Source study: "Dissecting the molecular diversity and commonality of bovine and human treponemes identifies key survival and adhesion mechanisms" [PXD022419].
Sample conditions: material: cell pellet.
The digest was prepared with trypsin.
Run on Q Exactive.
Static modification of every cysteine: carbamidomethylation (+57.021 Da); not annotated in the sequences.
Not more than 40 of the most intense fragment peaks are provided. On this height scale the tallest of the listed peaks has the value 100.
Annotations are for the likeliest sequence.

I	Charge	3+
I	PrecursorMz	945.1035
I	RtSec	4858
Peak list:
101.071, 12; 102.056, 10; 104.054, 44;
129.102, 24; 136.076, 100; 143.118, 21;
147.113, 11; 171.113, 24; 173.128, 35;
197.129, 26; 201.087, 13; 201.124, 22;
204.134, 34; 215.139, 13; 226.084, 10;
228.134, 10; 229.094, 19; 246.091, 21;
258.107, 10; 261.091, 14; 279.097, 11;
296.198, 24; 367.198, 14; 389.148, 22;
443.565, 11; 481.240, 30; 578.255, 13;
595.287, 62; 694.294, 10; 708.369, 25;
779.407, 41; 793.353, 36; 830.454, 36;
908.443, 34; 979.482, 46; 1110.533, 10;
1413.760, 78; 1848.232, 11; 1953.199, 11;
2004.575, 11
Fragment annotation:
m/z 101.07: immonium Q
m/z 102.06: immonium E
m/z 104.05: immonium M
m/z 129.10: y1-H2O
m/z 136.08: immonium Y
m/z 143.12: a2
m/z 147.11: y1
m/z 171.11: b2
m/z 173.13: int. SL-CO
m/z 201.09: int. AE
m/z 201.12: int. SL
m/z 204.13: y2
m/z 228.13: int. QV
m/z 229.09: int. NN
m/z 246.09: int. NM
m/z 258.11: int. EQ
m/z 261.09: int. ME
m/z 279.10: int. YD
m/z 367.20: y3
m/z 389.15: int. MEQ
m/z 481.24: y4
m/z 578.26: y5-NH3
m/z 595.29: y5
m/z 694.29: b7
m/z 708.37: y6
m/z 779.41: y7
m/z 793.35: b8
m/z 908.44: y8
m/z 979.48: y9
m/z 1110.53: y10
Shortlist:
1. VAYDMGGVMEQVSLENMAEAINNYGK | near certain
Calculated mass: 2832.2769 Da
Mass error: +4.2 ppm
Explained intensity: 77%
From protein: Protein-glutamate methylesterase/protein-glutamine glutaminase (cheB, A0A0B7GRT4)
Location: 348-373
Order taken from the database: V1-A2, Y3-G7, M9-N16